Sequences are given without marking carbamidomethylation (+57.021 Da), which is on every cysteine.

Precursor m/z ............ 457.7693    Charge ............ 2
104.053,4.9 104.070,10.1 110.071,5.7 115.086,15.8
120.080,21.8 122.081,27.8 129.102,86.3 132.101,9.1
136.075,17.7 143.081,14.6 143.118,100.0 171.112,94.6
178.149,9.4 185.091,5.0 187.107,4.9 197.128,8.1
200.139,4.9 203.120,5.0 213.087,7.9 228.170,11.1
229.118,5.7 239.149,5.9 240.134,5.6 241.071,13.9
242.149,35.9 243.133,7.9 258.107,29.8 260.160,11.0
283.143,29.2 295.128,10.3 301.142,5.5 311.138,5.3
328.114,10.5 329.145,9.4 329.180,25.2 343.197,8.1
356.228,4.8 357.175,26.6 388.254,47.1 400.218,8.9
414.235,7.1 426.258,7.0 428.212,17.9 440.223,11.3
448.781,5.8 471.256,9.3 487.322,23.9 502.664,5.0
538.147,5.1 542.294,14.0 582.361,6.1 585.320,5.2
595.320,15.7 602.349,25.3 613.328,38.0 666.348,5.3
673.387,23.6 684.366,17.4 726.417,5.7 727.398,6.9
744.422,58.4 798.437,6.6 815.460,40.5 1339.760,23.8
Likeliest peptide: VAAADVKQL (almost certain)
Monoisotopic mass: 913.5233 Da
Mass error: +0.8 ppm
Explained intensity: 58%
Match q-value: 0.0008
Protein: Cytosolic non-specific dipeptidase (CNDP2, Q96KP4)
Protein positions: 47-55
Measured neutral mass: 913.524 Da
Order not fixed by the main ion series: none
Marked peaks: 143.12 (a2), 171.11 (b2), 744.42 (y7), 388.25 (y3), 815.46 (y8), 242.15 (b3), 258.11 (AAD internal), 357.18 (AADV internal), 602.35 (y5), 487.32 (y4), 673.39 (y6), 428.21 (b5), 115.09 (AA-CO internal), 143.08 (AA internal), 228.17 (VK internal), 260.16 (y2), 329.15 (AAAD internal), 471.26 (DVKQ internal), 132.10 (y1), 400.22 (a5), 343.20 (DVK internal), 243.13 (y2-NH3), 414.24 (ADVK internal), 727.40 (y7-NH3), 798.44 (y8-NH3), 726.42 (y7-H2O), 585.32 (y5-NH3), 356.23 (VKQ internal)

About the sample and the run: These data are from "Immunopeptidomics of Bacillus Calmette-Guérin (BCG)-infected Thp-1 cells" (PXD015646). No protease digestion was performed before the peptides were measured. Tandem mass spectra were obtained on Orbitrap Fusion Lumos.